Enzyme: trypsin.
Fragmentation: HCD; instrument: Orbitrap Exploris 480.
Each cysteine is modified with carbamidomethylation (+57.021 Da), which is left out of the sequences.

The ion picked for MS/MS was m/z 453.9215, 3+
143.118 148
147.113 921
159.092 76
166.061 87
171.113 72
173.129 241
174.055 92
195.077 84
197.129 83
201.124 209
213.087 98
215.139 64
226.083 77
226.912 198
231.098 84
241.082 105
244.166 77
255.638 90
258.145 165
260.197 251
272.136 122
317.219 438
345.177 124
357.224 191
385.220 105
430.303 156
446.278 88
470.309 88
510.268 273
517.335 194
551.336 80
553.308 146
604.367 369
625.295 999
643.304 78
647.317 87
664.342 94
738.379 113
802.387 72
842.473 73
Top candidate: EQ[Deamidated]LRDISSIGLK [95%]
Precursor mass error: +1.6 ppm | Bond coverage: 8 of 11 | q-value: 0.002 | Neutral mass: 1358.743 Da
Interpreted peaks:
625.295	b5-H2O
147.113	y1
317.219	y3
604.367	y6
510.268	b4-H2O
260.197	y2
173.129	internal-IS-CO
201.124	internal-IS
517.335	y5
258.145	internal-SIG
430.303	y4
143.118	internal-IG-CO
345.177	internal-SSIG
272.136	internal-RD
738.379	b6-H2O
385.220	internal-LRD
241.082	b2-H2O
255.638	b4-H2O++
231.098	a2
551.336	y10++
643.304	b5
171.113	internal-IG